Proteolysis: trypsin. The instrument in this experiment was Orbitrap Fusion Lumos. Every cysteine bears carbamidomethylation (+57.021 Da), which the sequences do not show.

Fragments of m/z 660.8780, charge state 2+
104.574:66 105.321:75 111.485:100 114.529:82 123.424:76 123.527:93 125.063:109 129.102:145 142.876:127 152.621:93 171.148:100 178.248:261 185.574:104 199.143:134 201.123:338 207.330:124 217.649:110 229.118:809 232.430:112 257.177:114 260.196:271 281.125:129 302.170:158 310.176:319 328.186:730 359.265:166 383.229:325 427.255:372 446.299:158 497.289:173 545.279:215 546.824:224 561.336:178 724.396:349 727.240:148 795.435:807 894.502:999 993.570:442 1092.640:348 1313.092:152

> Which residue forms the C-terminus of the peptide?
Residue: lysine (K).

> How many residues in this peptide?
Peptide length = 12 residues.

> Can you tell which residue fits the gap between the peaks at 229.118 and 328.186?
They sit 99.068 apart, and that matches valine (V) (residue mass 99.068).

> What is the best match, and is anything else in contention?
EVVVVAYGTQKK 0.99

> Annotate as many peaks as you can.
{"129.102": "y1-H2O", "171.148": "internal-VV-CO", "199.143": "internal-VV", "201.123": "a2", "229.118": "b2", "310.176": "b3-H2O", "328.186": "b3", "427.255": "b4", "497.289": "y9^2", "546.824": "y10^2", "561.336": "y5", "724.396": "y6", "795.435": "y7", "894.502": "y8", "993.570": "y9", "1092.640": "y10"}

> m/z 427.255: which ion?
Ion: b4. m/z: 427.255. Corresponds to the first 4 residues (EVVV), charge 1+.

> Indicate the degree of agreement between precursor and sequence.
By calculation the m/z is 660.8797, which means an error of -2.6 ppm.